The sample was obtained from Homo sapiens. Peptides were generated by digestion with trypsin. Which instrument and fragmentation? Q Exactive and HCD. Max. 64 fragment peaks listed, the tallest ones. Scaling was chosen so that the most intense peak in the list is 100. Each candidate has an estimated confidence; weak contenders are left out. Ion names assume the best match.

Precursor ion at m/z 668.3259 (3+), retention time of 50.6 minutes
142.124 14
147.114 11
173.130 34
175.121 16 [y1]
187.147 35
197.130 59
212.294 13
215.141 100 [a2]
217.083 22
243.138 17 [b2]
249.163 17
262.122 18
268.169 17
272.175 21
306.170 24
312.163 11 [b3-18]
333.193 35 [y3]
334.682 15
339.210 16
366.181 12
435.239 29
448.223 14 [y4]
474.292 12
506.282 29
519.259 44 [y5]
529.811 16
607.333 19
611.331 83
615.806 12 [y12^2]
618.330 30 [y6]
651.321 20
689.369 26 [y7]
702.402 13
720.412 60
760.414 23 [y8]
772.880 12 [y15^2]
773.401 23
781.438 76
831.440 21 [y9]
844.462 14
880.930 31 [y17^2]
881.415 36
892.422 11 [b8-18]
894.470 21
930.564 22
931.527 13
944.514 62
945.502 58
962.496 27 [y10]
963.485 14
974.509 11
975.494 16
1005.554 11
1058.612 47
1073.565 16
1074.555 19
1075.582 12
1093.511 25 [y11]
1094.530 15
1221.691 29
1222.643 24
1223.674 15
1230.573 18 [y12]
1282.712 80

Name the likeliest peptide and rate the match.
ELSESQVHMMAAAVADGTR (high)

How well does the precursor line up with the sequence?
The expected m/z is 668.3155, making the error +15.5 ppm.

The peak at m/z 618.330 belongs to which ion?
m/z 618.330 is y6: the last 6 residues (VADGTR), charge 1+.

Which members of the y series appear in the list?
y1, y3, y4, y5, y6, y7, y8, y9, y10, y11, y12, y15 and y17.